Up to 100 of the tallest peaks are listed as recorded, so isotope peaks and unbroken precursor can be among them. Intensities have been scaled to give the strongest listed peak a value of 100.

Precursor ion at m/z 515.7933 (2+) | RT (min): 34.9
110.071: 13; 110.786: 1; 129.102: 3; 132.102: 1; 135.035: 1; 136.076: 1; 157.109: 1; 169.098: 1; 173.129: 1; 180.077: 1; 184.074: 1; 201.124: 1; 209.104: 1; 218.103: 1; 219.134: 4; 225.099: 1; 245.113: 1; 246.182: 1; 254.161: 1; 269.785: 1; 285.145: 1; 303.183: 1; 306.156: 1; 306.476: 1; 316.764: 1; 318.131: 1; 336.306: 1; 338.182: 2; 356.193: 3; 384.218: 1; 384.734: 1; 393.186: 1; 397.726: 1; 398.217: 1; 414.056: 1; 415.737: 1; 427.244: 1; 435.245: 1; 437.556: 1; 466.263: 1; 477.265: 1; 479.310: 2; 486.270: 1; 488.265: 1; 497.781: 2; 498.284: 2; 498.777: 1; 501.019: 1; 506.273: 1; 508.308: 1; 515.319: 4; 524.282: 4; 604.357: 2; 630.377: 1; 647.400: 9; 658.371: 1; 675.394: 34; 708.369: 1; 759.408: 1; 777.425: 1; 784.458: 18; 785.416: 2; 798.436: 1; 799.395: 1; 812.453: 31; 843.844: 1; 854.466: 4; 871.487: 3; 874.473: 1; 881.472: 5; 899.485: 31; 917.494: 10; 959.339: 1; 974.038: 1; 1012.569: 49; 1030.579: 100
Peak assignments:
132.102 → y1 +L
219.134 → y2 +S
356.193 → y3 +H
524.282 → y5 +PA
777.425 → y8 +GPV
874.473 → y9 +P
254.161 → b2 +RP
604.357 → b6
675.394 → b7 +A
812.453 → b8 +H
899.485 → b9 +S
201.124 → y2-H2O
338.182 → y3-H2O
506.273 → y5-H2O
759.408 → y8-H2O
658.371 → b7-NH3
397.726 → b8-H2O++
398.217 → b8-NH3++
881.472 → b9-H2O
647.400 → a7
784.458 → a8
871.487 → a9
1030.579 → precursor
306.156 → internal PAH
393.186 → internal PAHS
110.071 → imm H
Proposed sequence: RPGPVPAHSL - 99%
Molecular formula: C46H75N15O12
Calculated mass: 1029.5720 Da
Error: +0.1 ppm
Intensity explained: 72%
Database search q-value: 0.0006
Source protein: Laminin subunit beta-2 (LAMB2, P55268)
Organism: Homo sapiens
Order not shown by the fragments: G3-V5

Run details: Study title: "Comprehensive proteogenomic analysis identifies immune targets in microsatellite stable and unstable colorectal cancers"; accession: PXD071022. Origin (species): Homo sapiens. Conditions of this sample: material: primary tumor tissue (colon); clinical group: colorectal adenocarcinoma; extract: HLA class I peptides (W6/32 immunoprecipitation). Measurement was carried out with no protease digestion. Acquisition was done on Orbitrap Ascend.